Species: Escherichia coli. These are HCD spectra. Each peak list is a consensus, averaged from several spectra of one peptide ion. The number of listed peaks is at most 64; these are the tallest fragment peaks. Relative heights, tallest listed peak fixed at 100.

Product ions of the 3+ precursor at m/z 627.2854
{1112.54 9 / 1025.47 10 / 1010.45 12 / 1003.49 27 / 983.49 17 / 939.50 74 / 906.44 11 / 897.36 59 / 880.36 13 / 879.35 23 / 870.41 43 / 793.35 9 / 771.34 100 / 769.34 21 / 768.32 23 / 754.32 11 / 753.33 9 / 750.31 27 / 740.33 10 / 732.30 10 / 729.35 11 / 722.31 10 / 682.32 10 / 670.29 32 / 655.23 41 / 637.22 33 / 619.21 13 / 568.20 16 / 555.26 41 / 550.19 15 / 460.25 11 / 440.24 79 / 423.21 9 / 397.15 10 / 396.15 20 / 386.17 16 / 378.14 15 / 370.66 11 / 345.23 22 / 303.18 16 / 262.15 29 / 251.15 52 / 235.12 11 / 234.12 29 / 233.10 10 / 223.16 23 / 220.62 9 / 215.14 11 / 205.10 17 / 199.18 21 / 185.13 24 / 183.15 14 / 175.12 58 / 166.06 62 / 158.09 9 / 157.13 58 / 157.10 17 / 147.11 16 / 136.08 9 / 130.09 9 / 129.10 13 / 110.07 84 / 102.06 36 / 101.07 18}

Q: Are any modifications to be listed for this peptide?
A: No, there is none to report.

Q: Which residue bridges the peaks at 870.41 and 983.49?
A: Gap 113.08: leucine or isoleucine (L/I), residue mass 113.08.

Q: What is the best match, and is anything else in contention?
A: {"EEHGDSIELVTDDHQR": "99%"}

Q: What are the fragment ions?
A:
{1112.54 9 y9 / 1025.47 10 unassigned / 1010.45 12 b9 / 1003.49 27 unassigned / 983.49 17 y8 / 939.50 74 unassigned / 906.44 11 unassigned / 897.36 59 b8 / 880.36 13 b8-H2O iso1 / 879.35 23 b8-H2O / 870.41 43 y7 / 793.35 9 unassigned / 771.34 100 y6 / 769.34 21 unassigned / 768.32 23 b7 / 754.32 11 y6-NH3 / 753.33 9 y6-H2O / 750.31 27 b7-H2O / 740.33 10 a7 / 732.30 10 unassigned / 729.35 11 unassigned / 722.31 10 unassigned / 682.32 10 unassigned / 670.29 32 y5 / 655.23 41 b6 / 637.22 33 b6-H2O / 619.21 13 unassigned / 568.20 16 b5 / 555.26 41 y4 / 550.19 15 b5-H2O / 460.25 11 unassigned / 440.24 79 y3 / 423.21 9 y3-NH3 / 397.15 10 int. HGDS / 396.15 20 b3 / 386.17 16 y6^2 / 378.14 15 b3-H2O / 370.66 11 unassigned / 345.23 22 unassigned / 303.18 16 y2 / 262.15 29 unassigned / 251.15 52 unassigned / 235.12 11 unassigned / 234.12 29 unassigned / 233.10 10 unassigned / 223.16 23 unassigned / 220.62 9 y3^2 / 215.14 11 unassigned / 205.10 17 unassigned / 199.18 21 unassigned / 185.13 24 unassigned / 183.15 14 unassigned / 175.12 58 y1 / 166.06 62 unassigned / 158.09 9 y1-NH3 / 157.13 58 unassigned / 157.10 17 unassigned / 147.11 16 unassigned / 136.08 9 unassigned / 130.09 9 unassigned / 129.10 13 unassigned / 110.07 84 H immonium / 102.06 36 a1 / 101.07 18 Q immonium}

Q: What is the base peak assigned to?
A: m/z 771.34 is y6: the last 6 residues (TDDHQR), charge 1+.

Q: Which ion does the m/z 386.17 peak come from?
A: Ion: y6^2. m/z: 386.17. Corresponds to the last 6 residues (TDDHQR), charge 2+.

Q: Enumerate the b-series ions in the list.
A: b3, b5, b6, b7, b8 and b9.